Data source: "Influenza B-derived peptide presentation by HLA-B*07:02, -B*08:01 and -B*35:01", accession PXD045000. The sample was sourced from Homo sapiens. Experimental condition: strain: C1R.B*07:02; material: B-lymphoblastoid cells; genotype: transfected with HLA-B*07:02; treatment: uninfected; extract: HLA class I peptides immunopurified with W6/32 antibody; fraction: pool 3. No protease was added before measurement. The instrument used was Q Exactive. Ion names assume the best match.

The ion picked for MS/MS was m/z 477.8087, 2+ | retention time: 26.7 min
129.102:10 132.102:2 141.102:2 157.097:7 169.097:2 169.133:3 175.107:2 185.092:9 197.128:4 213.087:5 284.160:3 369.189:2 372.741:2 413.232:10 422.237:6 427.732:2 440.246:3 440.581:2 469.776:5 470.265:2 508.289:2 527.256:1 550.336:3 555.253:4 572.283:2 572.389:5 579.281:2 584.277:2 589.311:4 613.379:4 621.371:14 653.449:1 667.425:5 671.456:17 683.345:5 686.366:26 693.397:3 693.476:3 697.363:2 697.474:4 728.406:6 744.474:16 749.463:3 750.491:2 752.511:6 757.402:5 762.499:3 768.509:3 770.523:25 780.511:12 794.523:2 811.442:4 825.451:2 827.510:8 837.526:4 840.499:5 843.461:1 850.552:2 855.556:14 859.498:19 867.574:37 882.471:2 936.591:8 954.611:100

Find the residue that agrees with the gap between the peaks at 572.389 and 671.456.
The peaks are 99.067 apart, matching valine (V) with residue mass 99.068.

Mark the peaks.
- y2, 175.107
- y5, 572.389
- y6, 671.456
- y7, 770.523
- y8, 867.574
- b2, 185.092
- b3, 284.160
- b6, 667.425
- b7, 780.511
- b8, 837.526
- y8-NH3, 850.552
- b7-H2O, 762.499
- a2, 157.097
- a7, 752.511
- parent, 954.611
- internal PVVRKL, 693.476

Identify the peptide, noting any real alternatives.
{"SPVVRKLGV": "99%"}
Further peaks fit a co-eluting peptide: RPDGEKKAYVRL, charge 3, m/z 477.94; its peaks: y1 132.102, b3 369.189, y4 550.336, b5 555.253, y5 621.371, b6 683.345, y6 749.463, b7 811.442